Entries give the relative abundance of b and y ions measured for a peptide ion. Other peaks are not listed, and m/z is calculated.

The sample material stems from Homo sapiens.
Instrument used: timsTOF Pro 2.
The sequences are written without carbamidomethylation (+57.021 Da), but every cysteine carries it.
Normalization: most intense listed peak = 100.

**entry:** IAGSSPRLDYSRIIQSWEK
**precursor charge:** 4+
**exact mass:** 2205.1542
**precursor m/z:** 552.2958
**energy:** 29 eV
• 276.16 (96) y2
• 462.23 (77) y3
• 655.35 (86) y10^2+
• 677.33 (50) y5
• 790.41 (24) y6
• 903.49 (100) y7
• 983.01 (73) y16^2+

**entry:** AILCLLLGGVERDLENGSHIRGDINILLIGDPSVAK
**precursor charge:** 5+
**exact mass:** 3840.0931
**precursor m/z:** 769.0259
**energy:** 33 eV
• 393.72 (77) y8^2+
• 501.30 (79) y5
• 616.33 (92) y6
• 673.35 (59) y7
• 786.44 (62) y8
• 897.53 (48) y17^2+
• 899.52 (100) y9

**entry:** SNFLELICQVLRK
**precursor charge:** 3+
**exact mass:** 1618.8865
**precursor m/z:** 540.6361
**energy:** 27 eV
• 402.23 (3) y6^2+
• 416.30 (33) y3
• 515.32 (29) y8^2+
• 579.84 (100) y9^2+
• 636.38 (37) y10^2+
• 709.91 (32) y11^2+
• 766.93 (45) y12^2+
• 803.46 (15) y6
• 1158.67 (17) y9

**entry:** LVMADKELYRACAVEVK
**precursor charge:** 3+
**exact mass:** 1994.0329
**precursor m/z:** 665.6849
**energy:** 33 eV
• 246.18 (93) y2
• 415.24 (65) b4
• 548.28 (73) y9^2+
• 604.83 (68) y10^2+
• 669.35 (88) y11^2+
• 776.40 (36) y7
• 787.40 (60) b7
• 790.91 (81) y13^2+
• 810.92 (36) b14^2+
• 826.43 (100) y14^2+
• 875.44 (71) b15^2+
• 891.95 (72) y15^2+
• 932.50 (51) y8
• 941.48 (52) y16^2+

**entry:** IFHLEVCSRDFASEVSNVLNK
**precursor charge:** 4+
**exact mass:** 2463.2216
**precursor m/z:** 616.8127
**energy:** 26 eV
• 337.70 (70) y6^2+
• 374.24 (30) y3
• 387.23 (49) y7^2+
• 398.22 (30) b3
• 451.75 (4) y8^2+
• 473.31 (8) y4
• 511.30 (38) b4
• 587.35 (66) y5
• 640.35 (24) b5
• 674.38 (100) y6
• 738.36 (35) b12^2+
• 739.41 (22) b6
• 739.88 (29) y13^2+
• 773.45 (23) y7
• 781.87 (21) b13^2+
• 846.40 (49) b14^2+
• 895.93 (64) b15^2+
• 902.49 (32) y8
• 989.53 (32) y9
• 1046.00 (32) b18^2+

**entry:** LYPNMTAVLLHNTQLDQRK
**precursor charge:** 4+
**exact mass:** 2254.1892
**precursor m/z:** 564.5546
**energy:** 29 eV
• 303.21 (69) y2
• 431.27 (50) y3
• 488.25 (42) b4
• 546.30 (55) y4
• 570.30 (41) y9^2+
• 626.84 (66) y10^2+
• 683.38 (98) y11^2+
• 684.36 (44) b12^2+
• 732.92 (81) y12^2+
• 768.44 (100) y13^2+
• 818.96 (58) y14^2+
• 884.48 (37) y15^2+
• 888.49 (72) y7
• 941.50 (63) y16^2+
• 990.03 (58) y17^2+
• 1002.53 (30) y8
• 1003.53 (45) b9
• 1139.59 (33) y9
• 1252.68 (8) y10
• 1253.67 (35) b11